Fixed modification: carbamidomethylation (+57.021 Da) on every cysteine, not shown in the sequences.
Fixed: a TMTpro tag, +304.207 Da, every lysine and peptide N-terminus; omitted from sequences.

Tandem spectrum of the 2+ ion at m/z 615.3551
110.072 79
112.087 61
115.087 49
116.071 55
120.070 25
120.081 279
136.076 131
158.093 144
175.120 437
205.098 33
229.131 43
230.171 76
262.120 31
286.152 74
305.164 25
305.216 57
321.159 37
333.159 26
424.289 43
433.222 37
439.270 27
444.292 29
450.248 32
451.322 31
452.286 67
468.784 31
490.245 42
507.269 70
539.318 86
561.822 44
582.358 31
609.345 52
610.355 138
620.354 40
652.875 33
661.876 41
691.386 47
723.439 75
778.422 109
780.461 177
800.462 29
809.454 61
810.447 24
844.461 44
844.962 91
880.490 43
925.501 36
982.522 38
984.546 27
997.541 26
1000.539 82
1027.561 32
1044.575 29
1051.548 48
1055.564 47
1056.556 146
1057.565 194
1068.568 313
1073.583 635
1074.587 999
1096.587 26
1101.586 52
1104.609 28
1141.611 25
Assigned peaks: 112.087 [immonium R-NH3], 120.081 [immonium F], 158.093 [y1-NH3], 175.120 [y1], 229.131 [y2-NH3], 262.120 [int GFG], 286.152 [y3-NH3], 305.216 [tag ion], 333.159 [int GFGA], 424.289 [a1], 433.222 [y4-NH3], 450.248 [y4], 452.286 [b1], 490.245 [y5-NH3], 507.269 [y5], 539.318 [b2], 582.358 [a3], 610.355 [b3], 620.354 [y6], 691.386 [y7], 723.439 [b4], 778.422 [y8], 780.461 [b5], 984.546 [b7]
First choice: FSALGFGAR
Reliability: 99%
Next best: none in contention
Modifications: only the fixed ones
Elemental formula: C51[13C]7H89N13[15N]2O14
Protein match: Copine-7 (Cpne7, Q0VE82)
Position in protein: 357-365
Precursor neutral mass: 1228.696 Da

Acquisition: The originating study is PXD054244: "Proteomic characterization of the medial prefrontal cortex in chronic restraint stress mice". The sample analysed here came from Mus musculus. Medial prefrontal cortex lysed in SDS buffer with protease inhibitors, reduced with DTT, alkylated with iodoacetamide, acetone precipitated, digested, TMT labelled; LC-MS/MS on Orbitrap Fusion Lumos. Experimental condition: material: medial prefrontal cortex. The peptides result from digestion with trypsin. Acquisition instrument: Orbitrap Fusion Lumos.